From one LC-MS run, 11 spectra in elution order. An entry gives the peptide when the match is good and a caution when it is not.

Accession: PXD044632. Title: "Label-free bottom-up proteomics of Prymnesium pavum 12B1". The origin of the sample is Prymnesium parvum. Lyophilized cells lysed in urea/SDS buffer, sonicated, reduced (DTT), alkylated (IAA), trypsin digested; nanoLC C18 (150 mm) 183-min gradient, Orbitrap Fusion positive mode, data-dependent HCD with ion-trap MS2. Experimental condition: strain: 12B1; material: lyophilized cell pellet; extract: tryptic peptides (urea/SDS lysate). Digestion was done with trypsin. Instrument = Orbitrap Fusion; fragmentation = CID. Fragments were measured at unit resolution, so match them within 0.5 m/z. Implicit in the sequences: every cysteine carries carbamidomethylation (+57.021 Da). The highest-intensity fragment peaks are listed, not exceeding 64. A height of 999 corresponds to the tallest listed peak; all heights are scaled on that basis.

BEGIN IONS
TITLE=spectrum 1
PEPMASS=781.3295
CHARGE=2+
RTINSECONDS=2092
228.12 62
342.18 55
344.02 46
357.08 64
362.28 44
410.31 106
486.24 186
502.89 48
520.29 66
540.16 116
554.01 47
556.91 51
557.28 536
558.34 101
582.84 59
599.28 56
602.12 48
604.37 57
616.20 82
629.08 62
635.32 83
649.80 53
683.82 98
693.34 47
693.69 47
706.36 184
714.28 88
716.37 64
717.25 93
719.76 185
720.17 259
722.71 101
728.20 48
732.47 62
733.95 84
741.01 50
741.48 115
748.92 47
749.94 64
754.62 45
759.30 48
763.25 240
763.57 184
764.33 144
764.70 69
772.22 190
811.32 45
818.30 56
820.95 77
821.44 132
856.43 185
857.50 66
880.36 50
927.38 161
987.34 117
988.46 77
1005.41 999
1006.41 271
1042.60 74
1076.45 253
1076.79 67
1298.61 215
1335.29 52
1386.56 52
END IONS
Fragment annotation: 520.29 y7; 635.32 y8 +D; 706.36 y9 +A; 821.44 y10 +D; 1005.41 y12 +P(ox)A; 1076.45 y13 +A; 228.12 b3 +GAV; 357.08 b4 +E; 486.24 b5 +E; 557.28 b6 +A; 741.48 b8 +P(ox)A; 856.43 b9 +D; 927.38 b10 +A; 1042.60 b11 +D; 1298.61 b15; 772.22 precursor-H2O^2+; 558.34 b6 iso1; 857.50 b9 iso1; 1006.41 y12 iso1
Potential peptides:
  GAVEEAP(ox)ADADGGAASAS - leaning

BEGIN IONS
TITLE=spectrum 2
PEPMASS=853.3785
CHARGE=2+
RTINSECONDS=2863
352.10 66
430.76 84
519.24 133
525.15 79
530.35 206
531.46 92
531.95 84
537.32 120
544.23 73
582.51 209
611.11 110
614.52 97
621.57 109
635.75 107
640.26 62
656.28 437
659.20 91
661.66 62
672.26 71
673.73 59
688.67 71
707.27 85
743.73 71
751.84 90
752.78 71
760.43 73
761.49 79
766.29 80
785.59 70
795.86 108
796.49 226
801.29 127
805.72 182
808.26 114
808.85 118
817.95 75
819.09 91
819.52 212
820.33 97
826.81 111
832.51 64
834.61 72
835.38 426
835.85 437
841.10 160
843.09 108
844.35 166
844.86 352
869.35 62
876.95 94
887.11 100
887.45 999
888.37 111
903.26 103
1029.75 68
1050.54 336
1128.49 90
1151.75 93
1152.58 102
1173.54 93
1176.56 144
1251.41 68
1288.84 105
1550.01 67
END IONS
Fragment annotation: 530.35 y5; 887.45 y8 +PME; 1050.54 y9 +Y; 760.43 y14^2+; 795.86 y15^2+ +A; 656.28 b7; 1176.56 b11; 869.35 y8-H2O; 537.32 b6-H2O; 801.29 b8-H2O; 844.35 precursor-H2O^2+; 531.46 y5 iso1; 888.37 y8 iso1
Potential peptides:
  DAGSSHTYPMEGGQIR - confident

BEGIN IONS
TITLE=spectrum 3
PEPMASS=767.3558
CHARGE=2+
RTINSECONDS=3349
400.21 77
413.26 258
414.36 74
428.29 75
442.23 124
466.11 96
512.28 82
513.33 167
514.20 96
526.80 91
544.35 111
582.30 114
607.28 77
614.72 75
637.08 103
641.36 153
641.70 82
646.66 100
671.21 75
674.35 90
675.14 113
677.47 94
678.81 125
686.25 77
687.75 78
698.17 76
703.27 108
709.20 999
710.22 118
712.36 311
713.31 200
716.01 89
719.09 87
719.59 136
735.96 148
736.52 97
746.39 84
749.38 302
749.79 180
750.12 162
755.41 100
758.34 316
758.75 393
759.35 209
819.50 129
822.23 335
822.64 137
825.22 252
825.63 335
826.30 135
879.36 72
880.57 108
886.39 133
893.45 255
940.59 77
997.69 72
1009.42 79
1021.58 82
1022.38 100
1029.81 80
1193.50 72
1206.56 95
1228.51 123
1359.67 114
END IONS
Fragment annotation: 466.11 y3 +CMR; 709.20 y6 +N(deam)GA; 822.23 y7 +I; 893.45 y8 +A; 1021.58 y9 +Q; 442.23 b4; 513.33 b5 +A; 641.36 b6 +Q; 712.36 b7 +A; 825.63 b8 +I; 940.59 b9 +N(deam); 997.69 b10 +G; 1228.51 b12 +AC; 1359.67 b13 +M; 758.75 precursor-H2O^2+; 710.22 y6 iso1
Potential peptides:
  ALQEAQAIN(deam)GACMR - confident

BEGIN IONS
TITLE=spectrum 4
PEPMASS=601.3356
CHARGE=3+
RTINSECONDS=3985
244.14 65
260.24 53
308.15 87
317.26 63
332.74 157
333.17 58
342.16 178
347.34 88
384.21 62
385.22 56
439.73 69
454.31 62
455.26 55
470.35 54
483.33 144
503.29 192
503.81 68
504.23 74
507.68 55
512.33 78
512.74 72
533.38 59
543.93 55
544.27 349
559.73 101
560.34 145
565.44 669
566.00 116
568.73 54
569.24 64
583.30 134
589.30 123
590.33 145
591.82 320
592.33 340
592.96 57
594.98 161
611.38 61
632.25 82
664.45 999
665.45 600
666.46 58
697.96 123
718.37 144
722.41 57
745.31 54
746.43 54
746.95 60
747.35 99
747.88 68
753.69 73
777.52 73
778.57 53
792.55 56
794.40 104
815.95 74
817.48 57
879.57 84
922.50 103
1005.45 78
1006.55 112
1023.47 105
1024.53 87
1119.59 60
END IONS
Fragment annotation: 317.26 y3 +VAK; 454.31 y4 +H; 664.45 y6 +PI; 332.74 y6^2+; 777.52 y7 +L; 439.73 y8^2+ +T; 747.35 y14^2+; 544.27 y15^3+ +H; 308.15 b3 +AVH; 722.41 b7; 922.50 b9 +AE; 1023.47 b10 +T; 512.33 b10^2+; 568.73 b11^2+ +L; 589.30 b6-H2O; 503.29 b10-H2O^2+; 559.73 b11-H2O^2+; 594.98 precursor-H2O^3+; 1024.53 b10 iso1
Potential peptides:
  AVHVVTDAETLPIHVAK at M+2 - confident

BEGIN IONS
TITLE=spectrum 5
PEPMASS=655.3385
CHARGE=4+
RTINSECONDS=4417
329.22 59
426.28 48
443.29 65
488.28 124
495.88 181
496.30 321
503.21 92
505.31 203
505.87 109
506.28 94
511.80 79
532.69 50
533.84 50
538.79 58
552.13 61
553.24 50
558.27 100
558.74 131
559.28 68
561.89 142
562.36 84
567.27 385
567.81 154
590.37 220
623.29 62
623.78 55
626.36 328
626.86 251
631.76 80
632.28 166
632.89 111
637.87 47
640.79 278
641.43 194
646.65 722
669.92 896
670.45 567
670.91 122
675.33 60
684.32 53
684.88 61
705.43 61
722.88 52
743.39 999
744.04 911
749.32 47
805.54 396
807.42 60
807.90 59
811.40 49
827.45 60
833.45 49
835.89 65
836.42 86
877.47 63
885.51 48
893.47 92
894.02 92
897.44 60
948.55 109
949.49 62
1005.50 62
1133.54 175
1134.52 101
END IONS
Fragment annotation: 505.31 y9^2+; 561.89 y10^2+ +L; 626.36 y11^2+ +E; 669.92 y12^2+ +S; 743.39 y13^2+ +F; 496.30 y13^3+; 807.42 y14^2+ +Q; 836.42 y15^2+ +G; 893.47 y16^2+ +D; 329.22 b3 +KVT; 443.29 b4 +N; 590.37 b5 +F; 705.43 b6 +D; 833.45 b7 +Q; 948.55 b8 +D; 1005.50 b9 +G; 503.21 b9^2+; 1133.54 b10 +Q; 567.27 b10^2+; 640.79 b11^2+ +F; 684.32 b12^2+ +S; 805.54 b14^2+ +EL; 426.28 b4-NH3; 632.28 b11-NH3^2+ or b11-H2O^2+; 949.49 b8 iso1; 1134.52 b10 iso1
Potential peptides:
  KVTNFDQDGQFSELPQTTKPPLK - confident

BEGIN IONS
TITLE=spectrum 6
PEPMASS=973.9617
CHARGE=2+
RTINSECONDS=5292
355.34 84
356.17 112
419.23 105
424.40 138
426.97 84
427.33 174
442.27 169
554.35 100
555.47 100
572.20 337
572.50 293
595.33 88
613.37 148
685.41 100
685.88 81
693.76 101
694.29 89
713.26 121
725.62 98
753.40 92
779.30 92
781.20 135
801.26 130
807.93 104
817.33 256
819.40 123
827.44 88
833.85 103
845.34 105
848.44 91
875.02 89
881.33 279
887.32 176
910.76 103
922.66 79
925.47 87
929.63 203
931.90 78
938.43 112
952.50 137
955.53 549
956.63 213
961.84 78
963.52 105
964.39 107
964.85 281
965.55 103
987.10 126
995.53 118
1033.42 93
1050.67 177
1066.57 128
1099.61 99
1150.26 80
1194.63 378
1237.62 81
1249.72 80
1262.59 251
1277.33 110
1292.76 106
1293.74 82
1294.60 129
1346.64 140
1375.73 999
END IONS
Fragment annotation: 572.20 y5; 685.41 y6 +L; 848.44 y7 +Y; 995.53 y8 +F; 1066.57 y9 +A; 1194.63 y11 +GA; 875.02 y16^2+; 753.40 b7; 881.33 b9 +GA; 952.50 b10 +A; 1099.61 b11 +F; 1262.59 b12 +Y; 1375.73 b13 +L; 554.35 y5-H2O; 964.85 precursor-H2O^2+
Potential peptides:
  (fo)-IGDTSNHGAAFYLPEQAK - fairly confident

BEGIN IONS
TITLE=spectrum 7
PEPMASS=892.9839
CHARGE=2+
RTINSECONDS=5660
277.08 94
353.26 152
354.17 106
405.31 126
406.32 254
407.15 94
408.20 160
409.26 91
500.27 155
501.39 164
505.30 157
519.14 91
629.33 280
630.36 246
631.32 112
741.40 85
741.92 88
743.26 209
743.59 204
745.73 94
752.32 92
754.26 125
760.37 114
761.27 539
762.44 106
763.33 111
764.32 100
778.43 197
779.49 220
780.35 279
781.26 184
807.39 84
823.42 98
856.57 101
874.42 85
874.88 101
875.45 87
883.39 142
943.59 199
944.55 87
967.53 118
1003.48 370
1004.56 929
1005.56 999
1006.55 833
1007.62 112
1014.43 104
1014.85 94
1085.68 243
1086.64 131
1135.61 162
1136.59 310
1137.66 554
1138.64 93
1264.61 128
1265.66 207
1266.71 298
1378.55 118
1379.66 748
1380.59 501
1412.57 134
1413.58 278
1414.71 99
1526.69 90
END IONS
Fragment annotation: 501.39 y4; 743.59 y7 +GNA; 856.57 y8 +L; 943.59 y9 +S; 1085.68 y11 +AA; 741.40 y15^2+; 823.42 b10-H2O; 1265.66 b15-H2O; 1266.71 b15-NH3; 944.55 y9 iso1; 1086.64 y11 iso1
Potential peptides:
  SGASPLSVAASLGNAQVVR at M+1 - leaning

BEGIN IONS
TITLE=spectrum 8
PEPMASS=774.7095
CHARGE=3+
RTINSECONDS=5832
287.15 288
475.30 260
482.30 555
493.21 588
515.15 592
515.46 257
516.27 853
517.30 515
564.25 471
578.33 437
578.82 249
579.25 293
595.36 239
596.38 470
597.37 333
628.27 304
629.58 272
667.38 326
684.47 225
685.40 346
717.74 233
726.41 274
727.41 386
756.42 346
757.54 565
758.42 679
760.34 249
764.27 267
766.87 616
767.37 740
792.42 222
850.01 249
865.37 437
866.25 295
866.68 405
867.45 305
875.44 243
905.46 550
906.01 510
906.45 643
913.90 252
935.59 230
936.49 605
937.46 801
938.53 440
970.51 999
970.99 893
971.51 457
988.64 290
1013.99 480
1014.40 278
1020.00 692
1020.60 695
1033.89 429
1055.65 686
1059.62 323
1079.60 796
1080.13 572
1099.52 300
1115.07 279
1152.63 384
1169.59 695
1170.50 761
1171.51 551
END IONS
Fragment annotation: no ion series assigned
Potential peptides: no peptide assigned

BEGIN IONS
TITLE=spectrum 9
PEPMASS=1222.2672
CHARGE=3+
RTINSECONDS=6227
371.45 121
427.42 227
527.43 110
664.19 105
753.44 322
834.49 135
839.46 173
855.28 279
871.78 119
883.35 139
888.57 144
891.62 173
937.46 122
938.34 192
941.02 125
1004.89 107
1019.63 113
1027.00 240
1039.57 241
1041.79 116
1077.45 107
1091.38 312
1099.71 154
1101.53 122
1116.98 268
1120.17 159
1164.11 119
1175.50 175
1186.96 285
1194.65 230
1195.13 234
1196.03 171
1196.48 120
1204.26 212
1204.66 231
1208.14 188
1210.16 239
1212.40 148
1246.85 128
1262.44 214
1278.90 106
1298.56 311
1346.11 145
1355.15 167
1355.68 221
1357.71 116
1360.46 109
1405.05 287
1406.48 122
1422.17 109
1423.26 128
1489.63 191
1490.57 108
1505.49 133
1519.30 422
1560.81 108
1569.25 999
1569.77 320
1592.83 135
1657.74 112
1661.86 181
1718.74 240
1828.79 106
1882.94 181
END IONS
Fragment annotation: 1175.50 y12; 1505.49 y15 +NTD; 753.44 y15^2+; 891.62 y17^2+ +YI; 941.02 y18^2+ +V; 1120.17 y21^2+ +EQT; 1298.56 y24^2+ +DIE; 1355.15 y25^2+ +L; 1405.05 y26^2+ +V; 1569.25 y29^2+ +TNN; 1718.74 y32^2+ +DAI; 527.43 b5; 1882.94 b17; 839.46 b8-NH3; 937.46 b9-H2O
Potential peptides:
  VQDAITNNVLDIEEQTVYINTDTGKDAVNSGQAK at M+1 - fairly confident

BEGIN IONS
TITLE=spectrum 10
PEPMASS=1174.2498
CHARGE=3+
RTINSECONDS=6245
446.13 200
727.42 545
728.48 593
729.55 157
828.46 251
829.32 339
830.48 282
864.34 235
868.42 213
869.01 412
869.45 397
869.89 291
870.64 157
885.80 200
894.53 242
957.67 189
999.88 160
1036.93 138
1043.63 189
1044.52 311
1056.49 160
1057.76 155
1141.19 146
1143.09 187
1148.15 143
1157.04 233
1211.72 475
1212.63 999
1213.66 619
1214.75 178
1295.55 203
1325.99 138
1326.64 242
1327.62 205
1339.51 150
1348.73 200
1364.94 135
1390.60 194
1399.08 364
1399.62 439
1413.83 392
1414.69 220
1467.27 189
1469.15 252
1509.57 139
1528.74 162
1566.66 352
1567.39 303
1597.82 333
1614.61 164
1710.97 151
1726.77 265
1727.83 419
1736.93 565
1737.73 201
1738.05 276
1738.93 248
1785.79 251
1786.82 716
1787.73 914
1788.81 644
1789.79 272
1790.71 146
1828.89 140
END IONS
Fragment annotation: 864.34 y8; 1413.83 b28^2+; 1036.93 y21^2+ or b20^2+
Potential peptides:
  DSAKDCKLDSQTVAVLGVALVAMGEPLGSEMATR at M+1 - tentative
  NYNPVSTSAGMGHLEAGVPILSNPASQTPALDVGR - doubtful
The fragments do not clearly separate these candidates.

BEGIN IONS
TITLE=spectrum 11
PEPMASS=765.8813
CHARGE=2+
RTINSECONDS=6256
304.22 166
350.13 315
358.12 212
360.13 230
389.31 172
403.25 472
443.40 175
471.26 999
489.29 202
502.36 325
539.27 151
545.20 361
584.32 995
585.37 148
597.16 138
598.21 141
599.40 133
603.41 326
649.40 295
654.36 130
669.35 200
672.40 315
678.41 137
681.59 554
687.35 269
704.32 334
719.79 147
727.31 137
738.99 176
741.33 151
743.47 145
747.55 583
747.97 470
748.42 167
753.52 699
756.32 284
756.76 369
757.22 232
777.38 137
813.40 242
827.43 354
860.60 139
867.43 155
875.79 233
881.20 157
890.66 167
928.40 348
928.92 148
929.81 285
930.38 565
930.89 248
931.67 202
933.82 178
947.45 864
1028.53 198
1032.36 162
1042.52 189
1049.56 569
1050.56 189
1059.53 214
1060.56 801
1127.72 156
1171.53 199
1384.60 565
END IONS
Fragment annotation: 360.13 y3 +NVK; 489.29 y4 +E; 603.41 y5 +N; 704.32 y6 +T; 947.45 y8 +NE; 1060.56 y9 +I; 358.12 b3 +(fo)-LTD; 471.26 b4 +I; 584.32 b5 +I; 827.43 b7 +NE; 928.40 b8 +T; 1042.52 b9 +N; 1171.53 b10 +E; 1384.60 b12 +NV; 687.35 y6-NH3; 756.76 precursor-H2O^2+; 585.37 b5 iso1
Potential peptides:
  (fo)-LTDIINETNENVK - fairly confident